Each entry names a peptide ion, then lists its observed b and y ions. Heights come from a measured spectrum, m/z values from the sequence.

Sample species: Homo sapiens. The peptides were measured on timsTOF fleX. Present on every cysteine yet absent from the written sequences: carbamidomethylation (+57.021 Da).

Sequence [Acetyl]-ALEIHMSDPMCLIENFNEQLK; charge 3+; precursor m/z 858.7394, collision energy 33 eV
260.197 <40> y2+
356.182 <43> b3+
388.255 <34> y3+
469.266 <44> b4+
511.251 <58> y8++
517.298 <35> y4+
518.742 <56> b9++
567.793 <100> y9++
606.325 <5> b5+
631.341 <33> y5+
664.278 <39> b11++
704.350 <46> y11++
720.820 <92> b12++
777.362 <60> b13++
778.409 <51> y6+
818.397 <41> y13++
824.397 <28> b7+
841.883 <47> b14++
892.452 <20> y7+
898.904 <61> b15++
939.424 <49> b8+
1021.495 <49> y8+
1036.477 <14> b9+
1053.476 <56> y17++
1093.981 <39> b18++
1134.579 <41> y9+
1167.517 <29> b10+
1214.553 <37> b20++
1247.663 <12> y10+
1327.548 <16> b11+
1440.632 <37> b12+

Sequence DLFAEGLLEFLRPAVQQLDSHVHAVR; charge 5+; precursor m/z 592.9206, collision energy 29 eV
229.118 <31> b2+
376.187 <25> b3+
403.225 <58> y7++
447.224 <29> b4+
460.738 <60> y8++
482.283 <25> y4+
517.281 <100> y9++
576.266 <20> b5+
581.310 <36> y10++
581.352 <37> y5+
633.288 <29> b6+
645.339 <29> y11++
746.372 <18> b7+
778.918 <29> y14++
805.443 <20> y7+
859.456 <10> b8+
900.488 <19> b16++
920.470 <23> y8+
1021.060 <24> b18++
1033.554 <22> y9+
1051.566 <28> y18++
1161.612 <20> y10+

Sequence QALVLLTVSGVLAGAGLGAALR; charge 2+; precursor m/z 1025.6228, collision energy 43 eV
359.240 <50> y3+
430.277 <38> y4+
525.340 <53> b5+
638.424 <67> b6+
657.404 <36> y7+
739.471 <100> b7+
785.463 <73> y9+
838.540 <44> b8+
925.572 <55> b9+
969.584 <81> y11+
1068.652 <43> y12+
1125.674 <20> y13+
1194.746 <10> b12+
1212.706 <8> y14+
1265.783 <85> b13+
1412.822 <50> y16+

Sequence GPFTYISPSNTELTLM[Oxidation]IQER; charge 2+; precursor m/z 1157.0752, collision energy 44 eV
545.304 <100> y4+
566.261 <33> b5+
679.345 <83> b6+
692.340 <79> y5+
766.377 <63> b7+
805.424 <46> y6+
863.430 <42> b8+
906.471 <50> y7+
1148.598 <67> y9+
1634.805 <50> y14+

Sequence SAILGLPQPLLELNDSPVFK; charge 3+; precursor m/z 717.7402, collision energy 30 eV
272.160 <63> b3+
294.181 <61> y2+
385.245 <36> b4+
403.706 <100> y7++
442.266 <53> b5+
490.302 <41> y4+
555.350 <27> b6+
577.334 <34> y5+
652.403 <22> b7+
686.380 <71> y12++
692.361 <41> y6+
780.461 <36> b8+
798.935 <57> y14++
806.404 <54> y7+
855.477 <54> y15++
883.988 <56> y16++
919.488 <46> y8+
940.530 <65> y17++
990.598 <83> b10+
1048.531 <34> y9+
1103.682 <31> b11+
1161.615 <44> y10+
1232.725 <24> b12+
1371.752 <49> y12+